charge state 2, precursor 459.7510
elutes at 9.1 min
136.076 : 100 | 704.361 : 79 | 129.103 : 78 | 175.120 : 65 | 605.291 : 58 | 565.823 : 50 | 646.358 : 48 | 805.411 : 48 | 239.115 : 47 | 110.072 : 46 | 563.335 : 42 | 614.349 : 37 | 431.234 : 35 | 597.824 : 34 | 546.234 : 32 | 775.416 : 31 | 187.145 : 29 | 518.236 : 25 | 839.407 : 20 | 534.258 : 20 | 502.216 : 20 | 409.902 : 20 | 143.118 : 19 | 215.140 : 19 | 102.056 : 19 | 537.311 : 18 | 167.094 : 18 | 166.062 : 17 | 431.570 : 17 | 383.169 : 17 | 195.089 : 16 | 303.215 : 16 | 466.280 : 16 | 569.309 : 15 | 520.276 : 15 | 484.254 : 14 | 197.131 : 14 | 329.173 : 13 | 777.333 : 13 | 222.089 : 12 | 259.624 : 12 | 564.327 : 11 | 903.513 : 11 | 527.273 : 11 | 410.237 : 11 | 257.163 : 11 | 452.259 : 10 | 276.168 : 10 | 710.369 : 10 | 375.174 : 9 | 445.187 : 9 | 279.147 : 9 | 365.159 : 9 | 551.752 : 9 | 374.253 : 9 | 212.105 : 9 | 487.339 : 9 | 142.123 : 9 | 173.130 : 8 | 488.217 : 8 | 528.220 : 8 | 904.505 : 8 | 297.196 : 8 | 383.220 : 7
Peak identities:
175.120 → y1
276.168 → y2
534.258 → y4
605.291 → y5
704.361 → y6
805.411 → y7
215.140 → b2
197.131 → b2-H2O
187.145 → a2
102.056 → imm(E)
Possible identities:
- ITVAEETR | 99%
Mods: none; Elemental formula: C38H67N11O15; Calculated monoisotopic mass: 917.4818 Da; Error: +6.1 ppm; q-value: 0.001; Species: Acididesulfobacillus acetoxydans; Order not fixed by the main ion series: none
Further peaks fit a co-eluting peptide: THSGYPGGLKEM(ox)PYKR, 4+, precursor 459.98. Ions: b2 239.115, y2 303.215, b4 383.169, y3 466.280, b5 546.234, y4 563.335, y5 710.369, y6 839.407

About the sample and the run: The sample originates from Acididesulfobacillus acetoxydans. The sample: strain: DSM 29876; material: cells; medium: anoxic basal medium with glycerol and yeast extract; time: mid-exponential phase; treatment: nitrate as electron acceptor (20 mM nitrate). Cleaved with trypsin. Tandem mass spectra were obtained on Orbitrap Exploris 480 by means of HCD fragmentation.